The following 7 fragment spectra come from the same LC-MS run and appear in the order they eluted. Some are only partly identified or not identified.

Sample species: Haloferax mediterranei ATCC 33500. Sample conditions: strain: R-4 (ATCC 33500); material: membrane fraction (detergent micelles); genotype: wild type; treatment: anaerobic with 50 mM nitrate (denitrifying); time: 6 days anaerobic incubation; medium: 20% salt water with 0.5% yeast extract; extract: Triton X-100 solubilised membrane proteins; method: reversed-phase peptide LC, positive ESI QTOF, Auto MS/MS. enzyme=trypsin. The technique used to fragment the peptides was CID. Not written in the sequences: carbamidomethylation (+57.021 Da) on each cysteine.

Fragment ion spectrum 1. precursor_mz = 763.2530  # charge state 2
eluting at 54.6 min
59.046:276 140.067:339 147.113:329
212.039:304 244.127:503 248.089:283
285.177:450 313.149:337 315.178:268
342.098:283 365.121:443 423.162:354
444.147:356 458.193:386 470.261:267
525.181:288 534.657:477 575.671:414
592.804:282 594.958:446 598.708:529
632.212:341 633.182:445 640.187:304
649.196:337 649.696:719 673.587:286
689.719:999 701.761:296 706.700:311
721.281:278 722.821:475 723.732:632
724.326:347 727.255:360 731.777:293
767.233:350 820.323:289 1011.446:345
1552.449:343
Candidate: IDGGDFDDQFDDE + a potassium ion in place of a proton (+37.956 Da) (site open)
Certainty: 40%
Other contenders: none of these, probability 60%
Neutral mass: 1524.491 Da
Marked peaks: 458.193 (b5) | 525.181 (y4)

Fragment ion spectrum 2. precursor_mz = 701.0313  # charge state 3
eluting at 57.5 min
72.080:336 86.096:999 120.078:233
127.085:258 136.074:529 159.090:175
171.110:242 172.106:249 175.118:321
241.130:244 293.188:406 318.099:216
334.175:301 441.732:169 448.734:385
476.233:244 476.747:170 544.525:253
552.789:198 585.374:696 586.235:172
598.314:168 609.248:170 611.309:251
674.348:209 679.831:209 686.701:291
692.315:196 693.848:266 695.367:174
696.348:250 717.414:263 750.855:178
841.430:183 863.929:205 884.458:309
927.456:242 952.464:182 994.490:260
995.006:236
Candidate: IGYVAQHASASK(+43.01)EMPITVR
Certainty: 35%
Other contenders: none of these, probability 65%
Neutral mass: 2100.072 Da
Marked peaks: 72.080 (immonium V) | 86.096 (immonium L/I) | 136.074 (immonium Y) | 171.110 (b2) | 175.118 (y1) | 293.188 (y5++) | 334.175 (b3) | 585.374 (y5) | 695.367 (prec-NH3+++) | 863.929 (b16++) | 884.458 (y16++) | 927.456 (b9) | 994.490 (y18++)

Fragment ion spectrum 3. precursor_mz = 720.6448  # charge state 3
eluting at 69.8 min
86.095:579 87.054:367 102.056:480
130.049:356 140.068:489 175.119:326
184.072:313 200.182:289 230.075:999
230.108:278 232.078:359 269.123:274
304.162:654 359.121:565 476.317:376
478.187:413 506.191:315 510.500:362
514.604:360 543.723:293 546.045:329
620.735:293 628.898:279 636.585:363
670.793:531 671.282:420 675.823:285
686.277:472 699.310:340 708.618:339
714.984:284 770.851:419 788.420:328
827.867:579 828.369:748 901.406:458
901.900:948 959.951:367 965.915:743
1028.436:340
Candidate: unassigned
Neutral mass: 2158.913 Da

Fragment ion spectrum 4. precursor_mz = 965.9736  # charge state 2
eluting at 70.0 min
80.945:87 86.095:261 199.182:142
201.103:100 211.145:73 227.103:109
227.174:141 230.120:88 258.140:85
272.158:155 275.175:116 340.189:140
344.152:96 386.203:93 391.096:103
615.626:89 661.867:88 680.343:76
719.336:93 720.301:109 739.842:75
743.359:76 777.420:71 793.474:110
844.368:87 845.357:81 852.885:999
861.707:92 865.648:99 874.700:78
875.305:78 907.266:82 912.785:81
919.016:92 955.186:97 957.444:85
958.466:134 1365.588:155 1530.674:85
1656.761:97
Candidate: LLPELYENQEYIEQK with a sodium ion in place of a proton (+21.982 Da) (unlocalised)
Certainty: 40%
Other contenders: none of these, probability 60%
Neutral mass: 1929.933 Da
Marked peaks: 86.095 (immonium L/I) | 199.182 (a2) | 211.145 (internal LP) | 227.103 (internal PE) | 227.174 (b2) | 275.175 (y2) | 386.203 (y3-H2O) | 739.842 (y11++) | 844.368 (y13-NH3++) | 852.885 (y13++) | 957.444 (prec-NH3++) | 1365.588 (y10) | 1656.761 (b13)

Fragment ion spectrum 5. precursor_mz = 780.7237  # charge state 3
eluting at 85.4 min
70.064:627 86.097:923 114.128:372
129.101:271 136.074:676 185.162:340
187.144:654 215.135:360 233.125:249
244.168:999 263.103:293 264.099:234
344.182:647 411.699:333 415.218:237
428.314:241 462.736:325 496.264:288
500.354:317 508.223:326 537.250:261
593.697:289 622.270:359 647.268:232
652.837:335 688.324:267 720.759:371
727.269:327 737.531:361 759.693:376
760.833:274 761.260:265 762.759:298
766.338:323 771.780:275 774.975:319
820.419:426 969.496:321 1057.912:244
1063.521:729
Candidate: unidentified
Neutral mass: 2339.149 Da

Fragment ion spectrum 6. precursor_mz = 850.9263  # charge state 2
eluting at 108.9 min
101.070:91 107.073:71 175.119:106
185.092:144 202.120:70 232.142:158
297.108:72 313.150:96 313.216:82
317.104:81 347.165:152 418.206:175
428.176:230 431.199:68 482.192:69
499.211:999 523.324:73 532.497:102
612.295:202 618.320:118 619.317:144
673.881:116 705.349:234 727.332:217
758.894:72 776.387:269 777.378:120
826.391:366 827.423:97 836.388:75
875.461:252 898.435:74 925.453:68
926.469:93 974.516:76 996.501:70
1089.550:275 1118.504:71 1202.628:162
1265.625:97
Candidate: (+27.99)-GVQDALDVVASTVADGR
Certainty: 90%
Other contenders: none
Mods: formylation on the N-terminus
Precursor error: +0.2 ppm
Neutral mass: 1699.838 Da
Order not shown by the fragments: G1-V2, T12-V13
Marked peaks: 101.070 (immonium Q) | 175.119 (y1) | 185.092 (b2) | 232.142 (y2) | 313.150 (b3) | 347.165 (y3) | 418.206 (y4) | 428.176 (b4) | 482.192 (b5-NH3) | 499.211 (b5) | 612.295 (b6) | 618.320 (y6) | 705.349 (y7) | 727.332 (b7) | 758.894 (y15++) | 776.387 (y8) | 826.391 (b8) | 875.461 (y9) | 925.453 (b9) | 974.516 (y10) | 996.501 (b10) | 1089.550 (y11) | 1202.628 (y12) | 1265.625 (b13-H2O)

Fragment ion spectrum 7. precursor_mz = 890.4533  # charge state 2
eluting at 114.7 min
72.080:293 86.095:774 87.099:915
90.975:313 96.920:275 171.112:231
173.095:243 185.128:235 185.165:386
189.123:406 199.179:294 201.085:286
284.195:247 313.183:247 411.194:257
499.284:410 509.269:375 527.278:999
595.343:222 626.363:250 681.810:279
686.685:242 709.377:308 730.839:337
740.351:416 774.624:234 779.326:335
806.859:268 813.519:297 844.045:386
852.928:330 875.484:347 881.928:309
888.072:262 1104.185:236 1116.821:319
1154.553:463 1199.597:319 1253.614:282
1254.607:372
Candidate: EAINVVTDEIDSLGLLG + a sodium ion in place of a proton (+21.982 Da) (site open)
Certainty: 40%
Other contenders: none of these, probability 60%
Neutral mass: 1778.892 Da
Marked peaks: 72.080 (immonium V) | 86.095 (immonium L/I) | 171.112 (y2-H2O) | 173.095 (a2) | 189.123 (y2) | 201.085 (b2) | 284.195 (y3-H2O) | 499.284 (a5) | 509.269 (b5-H2O) | 527.278 (b5) | 709.377 (b7-H2O) | 881.928 (prec-NH3++) | 1154.553 (y11) | 1253.614 (y12) | 1254.607 (y12 13C)